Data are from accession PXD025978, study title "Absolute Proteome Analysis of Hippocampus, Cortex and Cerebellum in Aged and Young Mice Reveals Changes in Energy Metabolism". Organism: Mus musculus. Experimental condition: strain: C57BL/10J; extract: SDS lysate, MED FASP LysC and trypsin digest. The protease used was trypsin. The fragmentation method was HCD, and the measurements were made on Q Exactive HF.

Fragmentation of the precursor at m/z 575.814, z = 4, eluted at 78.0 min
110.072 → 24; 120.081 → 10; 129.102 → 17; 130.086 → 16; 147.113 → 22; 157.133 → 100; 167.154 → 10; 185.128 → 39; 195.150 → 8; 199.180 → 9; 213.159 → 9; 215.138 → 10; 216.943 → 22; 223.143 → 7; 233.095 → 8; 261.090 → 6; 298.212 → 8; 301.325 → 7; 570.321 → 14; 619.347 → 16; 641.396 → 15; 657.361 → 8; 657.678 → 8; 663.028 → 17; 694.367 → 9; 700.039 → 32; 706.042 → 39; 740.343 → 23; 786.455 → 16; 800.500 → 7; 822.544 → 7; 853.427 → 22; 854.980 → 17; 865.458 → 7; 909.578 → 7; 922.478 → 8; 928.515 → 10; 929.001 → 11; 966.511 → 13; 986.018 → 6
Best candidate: AIEMFHFRGPSQVGDRLVLK
Match confidence: highly likely
Competing matches: none
Elemental formula: C104H166N30O27S | Calculated mass: 2299.2259 Da | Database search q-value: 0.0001 | Protein: Acyl-coenzyme A thioesterase 11 (Acot11, Q8VHQ9) | Neutral mass: 2299.227 Da | Order not fixed by the main ion series: A1-I2, F7-V13, G14-L19
Peak labels: y(1) 147.113, y(7) 800.500, y(14)²⁺ 786.455, y(15)²⁺ 854.980, y(15)³⁺ 570.321, y(16)²⁺ 928.515, y(16)³⁺ 619.347, y(17)³⁺ 663.028, y(18)³⁺ 706.042, b(2) 185.128, y(1)-H2O 129.102, y(1)-NH3 130.086, a(2) 157.133, internal LV 213.159, internal EM-CO 233.095, internal EM 261.090, imm H 110.072, imm F 120.081